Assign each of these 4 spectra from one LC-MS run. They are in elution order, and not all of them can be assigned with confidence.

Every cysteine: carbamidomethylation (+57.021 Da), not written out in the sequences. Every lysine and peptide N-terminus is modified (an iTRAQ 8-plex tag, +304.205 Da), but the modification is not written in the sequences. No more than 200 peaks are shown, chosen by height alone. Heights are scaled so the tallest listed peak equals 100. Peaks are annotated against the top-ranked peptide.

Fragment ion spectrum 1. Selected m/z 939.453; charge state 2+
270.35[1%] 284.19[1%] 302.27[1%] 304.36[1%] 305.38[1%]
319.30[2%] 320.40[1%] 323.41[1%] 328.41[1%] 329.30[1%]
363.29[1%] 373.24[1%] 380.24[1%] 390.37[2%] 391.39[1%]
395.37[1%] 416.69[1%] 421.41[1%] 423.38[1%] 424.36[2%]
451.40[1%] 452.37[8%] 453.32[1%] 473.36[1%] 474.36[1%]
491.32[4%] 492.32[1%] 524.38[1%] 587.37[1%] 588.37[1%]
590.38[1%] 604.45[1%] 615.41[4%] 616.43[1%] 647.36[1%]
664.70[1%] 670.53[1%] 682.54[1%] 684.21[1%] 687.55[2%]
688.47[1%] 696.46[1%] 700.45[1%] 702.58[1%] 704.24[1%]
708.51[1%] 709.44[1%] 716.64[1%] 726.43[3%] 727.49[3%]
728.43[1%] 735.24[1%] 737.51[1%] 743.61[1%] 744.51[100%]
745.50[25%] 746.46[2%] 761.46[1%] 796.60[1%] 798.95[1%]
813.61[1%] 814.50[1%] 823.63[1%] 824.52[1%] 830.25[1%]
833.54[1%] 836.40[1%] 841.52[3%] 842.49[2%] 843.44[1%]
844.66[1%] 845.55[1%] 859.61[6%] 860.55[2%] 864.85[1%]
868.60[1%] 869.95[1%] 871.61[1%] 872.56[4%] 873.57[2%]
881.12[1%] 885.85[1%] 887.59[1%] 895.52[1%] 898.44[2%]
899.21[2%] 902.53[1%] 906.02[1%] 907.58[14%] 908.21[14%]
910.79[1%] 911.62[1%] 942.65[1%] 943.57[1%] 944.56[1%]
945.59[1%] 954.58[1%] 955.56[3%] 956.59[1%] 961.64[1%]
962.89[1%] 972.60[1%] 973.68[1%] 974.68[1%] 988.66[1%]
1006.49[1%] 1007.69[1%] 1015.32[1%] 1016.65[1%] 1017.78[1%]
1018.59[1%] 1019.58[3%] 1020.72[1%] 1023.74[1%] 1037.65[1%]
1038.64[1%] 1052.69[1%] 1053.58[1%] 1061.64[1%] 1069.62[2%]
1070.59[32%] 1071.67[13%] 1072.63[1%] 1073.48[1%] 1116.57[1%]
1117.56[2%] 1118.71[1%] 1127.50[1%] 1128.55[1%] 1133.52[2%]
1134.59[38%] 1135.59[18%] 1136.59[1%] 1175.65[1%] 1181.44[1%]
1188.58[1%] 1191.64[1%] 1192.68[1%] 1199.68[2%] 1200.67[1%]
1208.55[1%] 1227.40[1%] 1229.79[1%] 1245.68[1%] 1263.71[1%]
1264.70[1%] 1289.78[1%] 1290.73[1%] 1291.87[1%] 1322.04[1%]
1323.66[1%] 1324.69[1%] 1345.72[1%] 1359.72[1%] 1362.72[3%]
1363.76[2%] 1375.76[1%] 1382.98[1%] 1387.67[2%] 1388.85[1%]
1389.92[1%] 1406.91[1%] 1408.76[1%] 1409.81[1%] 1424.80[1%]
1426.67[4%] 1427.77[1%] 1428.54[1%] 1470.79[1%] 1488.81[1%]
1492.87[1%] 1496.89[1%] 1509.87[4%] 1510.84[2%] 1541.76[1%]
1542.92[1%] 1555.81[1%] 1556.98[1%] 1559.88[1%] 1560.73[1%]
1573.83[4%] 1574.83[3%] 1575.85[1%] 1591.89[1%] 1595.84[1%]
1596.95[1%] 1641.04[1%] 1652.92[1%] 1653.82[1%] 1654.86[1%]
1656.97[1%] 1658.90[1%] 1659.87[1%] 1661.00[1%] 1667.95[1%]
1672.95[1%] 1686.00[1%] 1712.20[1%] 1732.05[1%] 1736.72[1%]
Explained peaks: a(1) 424.36, b(1) 452.37, b(1) 13C 453.32, y(5) 491.32, y(5) 13C 492.32, b(2) 615.41, b(2) 13C 616.43, y(7) 687.55, y(7) 13C 688.47, y(8) or b(3) 744.51, y(9)-H2O 841.52, y(9)-H2O 13C 842.49, y(9) 859.61, y(9) 13C 860.55, b(4) 872.56, b(4) 13C 873.57, b(5) 1019.58, b(5) 13C 1020.72, y(11) or b(6) 1134.59, y(13) 1426.67, y(13) 13C 1427.77
Candidates:
#1 FYEQM[+15.9949]N[+0.9840]GPVTAGSR, probability 0.60

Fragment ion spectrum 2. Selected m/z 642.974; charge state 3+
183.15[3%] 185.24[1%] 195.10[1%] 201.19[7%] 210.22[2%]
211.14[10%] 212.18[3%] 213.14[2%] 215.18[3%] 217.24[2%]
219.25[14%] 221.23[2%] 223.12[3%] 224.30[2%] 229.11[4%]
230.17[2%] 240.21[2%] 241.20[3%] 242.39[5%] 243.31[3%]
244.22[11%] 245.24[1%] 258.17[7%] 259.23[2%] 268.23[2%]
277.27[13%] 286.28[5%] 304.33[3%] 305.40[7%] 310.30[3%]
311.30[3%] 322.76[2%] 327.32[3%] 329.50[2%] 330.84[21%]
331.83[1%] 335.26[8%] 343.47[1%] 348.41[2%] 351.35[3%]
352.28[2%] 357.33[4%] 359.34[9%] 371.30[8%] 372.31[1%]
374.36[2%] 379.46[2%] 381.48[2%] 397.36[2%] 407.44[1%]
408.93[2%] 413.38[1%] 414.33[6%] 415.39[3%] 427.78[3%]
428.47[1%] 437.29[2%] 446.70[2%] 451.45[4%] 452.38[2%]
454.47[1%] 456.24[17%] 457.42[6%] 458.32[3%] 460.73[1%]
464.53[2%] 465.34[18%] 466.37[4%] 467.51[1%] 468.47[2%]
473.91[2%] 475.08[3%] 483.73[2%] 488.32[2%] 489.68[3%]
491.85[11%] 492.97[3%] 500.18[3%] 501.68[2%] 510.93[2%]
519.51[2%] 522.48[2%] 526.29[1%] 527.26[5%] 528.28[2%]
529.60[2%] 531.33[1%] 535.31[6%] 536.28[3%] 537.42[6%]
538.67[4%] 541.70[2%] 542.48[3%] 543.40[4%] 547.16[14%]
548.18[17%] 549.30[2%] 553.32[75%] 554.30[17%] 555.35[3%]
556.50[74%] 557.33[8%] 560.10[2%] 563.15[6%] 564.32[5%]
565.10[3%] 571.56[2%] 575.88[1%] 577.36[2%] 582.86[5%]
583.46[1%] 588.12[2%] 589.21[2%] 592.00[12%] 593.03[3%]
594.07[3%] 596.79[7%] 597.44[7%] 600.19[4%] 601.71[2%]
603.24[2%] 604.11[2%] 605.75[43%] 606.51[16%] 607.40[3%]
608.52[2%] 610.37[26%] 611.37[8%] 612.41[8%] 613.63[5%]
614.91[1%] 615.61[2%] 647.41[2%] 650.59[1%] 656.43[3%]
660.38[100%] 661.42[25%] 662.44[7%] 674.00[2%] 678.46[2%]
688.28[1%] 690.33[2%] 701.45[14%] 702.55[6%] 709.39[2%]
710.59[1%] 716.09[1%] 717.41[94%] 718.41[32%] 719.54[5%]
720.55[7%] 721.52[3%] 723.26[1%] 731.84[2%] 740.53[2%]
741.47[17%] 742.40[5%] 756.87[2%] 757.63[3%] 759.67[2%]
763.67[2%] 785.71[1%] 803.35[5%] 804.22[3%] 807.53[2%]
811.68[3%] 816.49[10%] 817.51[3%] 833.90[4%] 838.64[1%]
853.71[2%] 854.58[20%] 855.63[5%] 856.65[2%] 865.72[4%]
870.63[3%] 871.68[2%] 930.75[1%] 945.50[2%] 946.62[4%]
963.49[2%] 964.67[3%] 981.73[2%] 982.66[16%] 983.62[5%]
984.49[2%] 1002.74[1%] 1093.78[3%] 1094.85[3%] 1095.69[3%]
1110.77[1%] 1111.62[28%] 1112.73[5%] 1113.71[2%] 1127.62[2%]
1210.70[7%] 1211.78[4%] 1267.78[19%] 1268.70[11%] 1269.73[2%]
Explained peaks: y(5)++ 330.84, y(2) 335.26, y(6)++ 359.34, b(3)++ 371.30, b(1) 465.34, b(1) 13C 466.37, b(5)++ 491.85, b(6)++ 556.50, b(7)++ 605.75, y(5) 660.38, y(5) 13C 661.42, y(6) 717.41, y(6) 13C 718.41, b(3) 741.47, b(3) 13C 742.40, y(7) 816.49, y(7) 13C 817.51, b(4) 854.58, b(4) 13C 855.63, y(8) 945.50, b(5) 982.66, b(5) 13C 983.62, b(6) 1111.62, b(6) 13C 1112.73, b(7) 1210.70, b(7) 13C 1211.78, b(8) 1267.78, b(8) 13C 1268.70
Candidates:
#1 CFELQEVGP[+15.9949]PDCR, probability 0.45
#2 CFELQEVGPP[+15.9949]DCR, probability 0.25
Positional isomers that this scan does not fully resolve.

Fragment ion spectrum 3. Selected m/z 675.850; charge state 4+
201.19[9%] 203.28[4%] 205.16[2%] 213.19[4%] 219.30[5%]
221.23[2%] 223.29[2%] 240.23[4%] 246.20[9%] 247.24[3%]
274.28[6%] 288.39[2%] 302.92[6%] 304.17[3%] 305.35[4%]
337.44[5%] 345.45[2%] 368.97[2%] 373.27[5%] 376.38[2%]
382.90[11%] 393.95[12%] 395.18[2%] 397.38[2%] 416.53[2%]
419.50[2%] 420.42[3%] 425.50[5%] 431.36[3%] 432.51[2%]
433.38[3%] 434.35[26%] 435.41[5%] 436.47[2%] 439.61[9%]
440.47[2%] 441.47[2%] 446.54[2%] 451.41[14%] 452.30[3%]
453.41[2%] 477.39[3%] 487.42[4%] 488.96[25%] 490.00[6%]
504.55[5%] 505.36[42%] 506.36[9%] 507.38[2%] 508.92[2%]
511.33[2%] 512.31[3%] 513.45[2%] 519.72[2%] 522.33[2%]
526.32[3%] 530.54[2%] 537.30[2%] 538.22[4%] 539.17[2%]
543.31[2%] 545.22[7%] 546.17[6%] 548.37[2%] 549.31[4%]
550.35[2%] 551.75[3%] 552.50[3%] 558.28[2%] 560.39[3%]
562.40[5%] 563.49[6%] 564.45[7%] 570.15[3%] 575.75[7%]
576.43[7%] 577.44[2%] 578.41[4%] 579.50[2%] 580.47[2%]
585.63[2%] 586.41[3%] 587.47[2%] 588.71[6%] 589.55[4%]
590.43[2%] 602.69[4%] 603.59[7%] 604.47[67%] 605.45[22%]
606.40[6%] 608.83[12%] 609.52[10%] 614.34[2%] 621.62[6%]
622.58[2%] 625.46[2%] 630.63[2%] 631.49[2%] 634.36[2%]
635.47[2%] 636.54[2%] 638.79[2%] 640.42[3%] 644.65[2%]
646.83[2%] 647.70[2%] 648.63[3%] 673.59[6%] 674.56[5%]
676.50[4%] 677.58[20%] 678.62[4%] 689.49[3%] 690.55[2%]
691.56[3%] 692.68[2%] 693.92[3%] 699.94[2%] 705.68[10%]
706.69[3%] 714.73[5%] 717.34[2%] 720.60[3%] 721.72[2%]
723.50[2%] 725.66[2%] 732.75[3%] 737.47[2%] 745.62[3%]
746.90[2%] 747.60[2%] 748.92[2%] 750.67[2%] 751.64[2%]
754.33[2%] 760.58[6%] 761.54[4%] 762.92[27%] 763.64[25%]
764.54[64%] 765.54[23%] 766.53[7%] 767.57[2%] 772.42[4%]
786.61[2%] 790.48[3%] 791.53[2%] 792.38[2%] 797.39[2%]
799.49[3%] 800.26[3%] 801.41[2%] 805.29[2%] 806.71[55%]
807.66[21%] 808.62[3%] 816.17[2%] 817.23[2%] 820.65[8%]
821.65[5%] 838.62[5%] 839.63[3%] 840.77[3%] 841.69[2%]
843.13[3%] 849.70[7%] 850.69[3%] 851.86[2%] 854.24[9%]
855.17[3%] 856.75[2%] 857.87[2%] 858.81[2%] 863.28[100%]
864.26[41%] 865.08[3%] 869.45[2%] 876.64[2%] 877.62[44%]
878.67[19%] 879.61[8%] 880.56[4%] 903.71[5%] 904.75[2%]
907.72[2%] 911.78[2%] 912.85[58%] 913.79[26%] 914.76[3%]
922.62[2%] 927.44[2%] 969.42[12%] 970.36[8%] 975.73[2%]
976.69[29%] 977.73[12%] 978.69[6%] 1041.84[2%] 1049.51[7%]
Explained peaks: -
Candidates: unidentified

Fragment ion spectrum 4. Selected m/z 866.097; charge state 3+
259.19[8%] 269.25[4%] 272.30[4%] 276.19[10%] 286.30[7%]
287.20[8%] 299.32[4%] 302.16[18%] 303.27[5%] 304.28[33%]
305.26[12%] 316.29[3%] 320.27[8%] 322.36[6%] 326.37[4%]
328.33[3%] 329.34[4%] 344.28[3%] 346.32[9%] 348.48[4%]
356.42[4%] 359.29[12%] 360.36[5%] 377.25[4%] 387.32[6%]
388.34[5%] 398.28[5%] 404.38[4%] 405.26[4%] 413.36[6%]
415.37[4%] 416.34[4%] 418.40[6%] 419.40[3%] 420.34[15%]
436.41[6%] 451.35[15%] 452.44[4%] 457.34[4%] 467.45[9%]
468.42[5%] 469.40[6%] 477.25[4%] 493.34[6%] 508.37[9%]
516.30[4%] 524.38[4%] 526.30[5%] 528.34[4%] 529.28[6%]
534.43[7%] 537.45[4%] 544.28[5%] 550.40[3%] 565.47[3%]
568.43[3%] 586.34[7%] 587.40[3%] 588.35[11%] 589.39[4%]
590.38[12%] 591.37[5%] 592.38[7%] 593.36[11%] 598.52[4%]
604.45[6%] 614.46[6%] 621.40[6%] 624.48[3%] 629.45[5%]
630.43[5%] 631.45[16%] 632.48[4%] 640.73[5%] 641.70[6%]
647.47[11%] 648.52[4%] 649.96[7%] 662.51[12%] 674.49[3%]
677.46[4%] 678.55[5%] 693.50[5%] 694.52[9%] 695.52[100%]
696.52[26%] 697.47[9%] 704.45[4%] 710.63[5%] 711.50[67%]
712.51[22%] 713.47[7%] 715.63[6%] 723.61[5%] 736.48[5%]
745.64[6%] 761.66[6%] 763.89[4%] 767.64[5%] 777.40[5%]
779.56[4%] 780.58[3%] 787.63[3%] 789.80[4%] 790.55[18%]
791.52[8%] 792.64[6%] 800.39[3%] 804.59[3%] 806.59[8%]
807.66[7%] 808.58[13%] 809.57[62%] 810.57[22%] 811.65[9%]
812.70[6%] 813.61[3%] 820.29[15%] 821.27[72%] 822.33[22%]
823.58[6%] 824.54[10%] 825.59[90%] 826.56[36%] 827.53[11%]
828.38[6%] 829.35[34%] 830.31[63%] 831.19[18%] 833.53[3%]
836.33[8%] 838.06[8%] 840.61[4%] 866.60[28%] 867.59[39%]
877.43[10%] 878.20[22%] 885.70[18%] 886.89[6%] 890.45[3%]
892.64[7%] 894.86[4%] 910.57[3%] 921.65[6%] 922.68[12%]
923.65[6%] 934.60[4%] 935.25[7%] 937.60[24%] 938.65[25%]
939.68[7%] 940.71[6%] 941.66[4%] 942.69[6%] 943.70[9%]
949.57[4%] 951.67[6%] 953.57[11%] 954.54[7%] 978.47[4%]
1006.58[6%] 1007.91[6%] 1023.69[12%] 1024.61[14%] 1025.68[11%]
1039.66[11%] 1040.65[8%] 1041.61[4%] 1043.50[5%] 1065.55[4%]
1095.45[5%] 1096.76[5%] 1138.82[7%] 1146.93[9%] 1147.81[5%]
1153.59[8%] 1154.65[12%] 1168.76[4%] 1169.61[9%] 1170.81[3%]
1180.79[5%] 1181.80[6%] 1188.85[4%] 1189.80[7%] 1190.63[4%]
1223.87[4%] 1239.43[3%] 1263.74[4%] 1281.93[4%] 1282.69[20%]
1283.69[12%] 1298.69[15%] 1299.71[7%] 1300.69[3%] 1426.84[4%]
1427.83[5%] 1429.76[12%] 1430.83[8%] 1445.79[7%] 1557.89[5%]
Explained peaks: b(1) 420.34, y(1) 451.35, y(1) 13C 452.44, b(3) 534.43, y(2) 614.46, b(4) 662.51, y(3)-NH3 694.52, y(3) 711.50, y(3) 13C 712.51, b(5) 790.55, b(5) 13C 791.52, b(12)-H2O++ 821.27, y(4) 825.59, y(4) 13C 826.56, b(12)++ or y(11)++ 830.31, b(6) 937.60, y(5) 938.65, y(5) 13C 939.68, b(14)++ 943.70, b(7) 1024.61, y(6) 1039.66, y(6) 13C 1040.65, b(8) 1153.59, b(9) 1282.69, b(9) 13C 1283.69, b(10) 1429.76, b(10) 13C 1430.83, b(11) 1557.89
Candidates:
#1 DGGQQFSEEFQTLNPM[+31.9898]K, probability 0.90

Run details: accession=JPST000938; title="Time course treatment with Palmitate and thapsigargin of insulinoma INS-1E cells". Derived from Rattus rattus. Digestion: trypsin. Instrument used: LTQ Orbitrap Velos. Fragmentation used: CID. MS2 resolution: low (0.5 m/z tolerance).